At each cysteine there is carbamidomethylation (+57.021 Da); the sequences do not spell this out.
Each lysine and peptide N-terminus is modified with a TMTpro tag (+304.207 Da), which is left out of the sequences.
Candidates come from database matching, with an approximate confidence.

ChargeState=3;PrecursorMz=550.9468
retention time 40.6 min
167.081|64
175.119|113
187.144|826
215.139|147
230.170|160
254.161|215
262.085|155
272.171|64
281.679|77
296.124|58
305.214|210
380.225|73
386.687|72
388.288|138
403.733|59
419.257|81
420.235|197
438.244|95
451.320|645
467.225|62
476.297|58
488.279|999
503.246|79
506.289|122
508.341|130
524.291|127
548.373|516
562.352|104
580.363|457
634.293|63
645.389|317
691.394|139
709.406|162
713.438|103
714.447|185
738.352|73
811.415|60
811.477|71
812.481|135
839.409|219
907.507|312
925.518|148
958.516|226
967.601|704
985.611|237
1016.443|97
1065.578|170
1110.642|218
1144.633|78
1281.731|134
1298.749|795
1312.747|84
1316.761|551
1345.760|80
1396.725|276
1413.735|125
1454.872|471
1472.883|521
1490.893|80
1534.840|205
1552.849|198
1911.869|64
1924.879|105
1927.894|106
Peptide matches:
1) NS[Phospho]PRPS[Phospho]PK - almost certain, 99%
Elemental formula: C53[13C]14H115N15[15N]4O24P2
Calculated mass: 1649.8189 Da
Error: -0.2 ppm
Explained intensity: 29%
Bond coverage: 5 of 7
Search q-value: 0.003
Protein: SLAIN motif-containing protein 2 (Slain2, Q8CI08)
Residues: 349-356
Organism: Mus musculus
Precursor neutral mass: 1649.819 Da
Annotated peaks:
- tag ion, 305.21
- b1, 419.26
- y1, 451.32
- b2-H3PO4, 488.28
- b6-H3PO4^2, 503.25
- y6-H2O^2, 524.29
- y2, 548.37
- y4-H3PO4, 714.45
- a4, 811.42
- b4, 839.41
- y6-H3PO4, 967.60
- y6, 1065.58

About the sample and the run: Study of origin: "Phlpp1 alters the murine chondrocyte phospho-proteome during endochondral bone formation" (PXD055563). The sample was taken from Mus musculus. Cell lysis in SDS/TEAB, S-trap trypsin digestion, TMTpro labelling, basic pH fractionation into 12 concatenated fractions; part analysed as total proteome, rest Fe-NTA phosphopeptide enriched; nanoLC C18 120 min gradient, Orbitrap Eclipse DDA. Experimental condition: material: chondrocytes; extract: phosphopeptide enriched (Fe-NTA); fraction: 03. enzyme=trypsin.